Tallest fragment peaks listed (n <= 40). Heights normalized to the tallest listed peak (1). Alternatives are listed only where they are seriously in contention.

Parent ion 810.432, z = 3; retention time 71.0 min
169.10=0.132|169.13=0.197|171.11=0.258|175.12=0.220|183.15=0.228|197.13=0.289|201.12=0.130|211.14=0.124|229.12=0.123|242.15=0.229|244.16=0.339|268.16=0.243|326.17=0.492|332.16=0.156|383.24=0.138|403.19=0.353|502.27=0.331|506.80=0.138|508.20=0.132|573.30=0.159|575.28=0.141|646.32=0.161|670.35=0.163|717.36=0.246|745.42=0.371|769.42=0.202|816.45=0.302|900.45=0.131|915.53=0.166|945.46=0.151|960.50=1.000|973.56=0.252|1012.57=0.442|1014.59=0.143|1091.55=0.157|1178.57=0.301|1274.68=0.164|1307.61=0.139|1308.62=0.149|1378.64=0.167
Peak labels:
326.17 → VEP internal
1012.57 → y10+
745.42 → y7+
244.16 → y2+
502.27 → PAYAV internal
816.45 → y8+
171.11 → b2+
717.36 → b8+
268.16 → PVA internal
242.15 → b3+
915.53 → y9+
1274.68 → y12+
646.32 → b7+
332.16 → PAY internal
945.46 → b10+
575.28 → b6+
506.80 → y10++
Candidate: VAAFADAAVEPIDFPVAPAYAVPK (very strong, 99%)
Modified residues: none
Molecular formula: C116H173N25O32
Calculated monoisotopic mass: 2428.2678 Da
Share of listed intensity explained: 46%
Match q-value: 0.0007
Protein match: Acetyl-CoA acetyltransferase, mitochondrial (ACAT1, A0A8C0YWR8)

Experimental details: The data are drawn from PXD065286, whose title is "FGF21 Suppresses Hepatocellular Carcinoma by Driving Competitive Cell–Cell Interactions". Source organism: Canis lupus familiaris. Cleaved with trypsin. The instrument in this experiment was Q Exactive.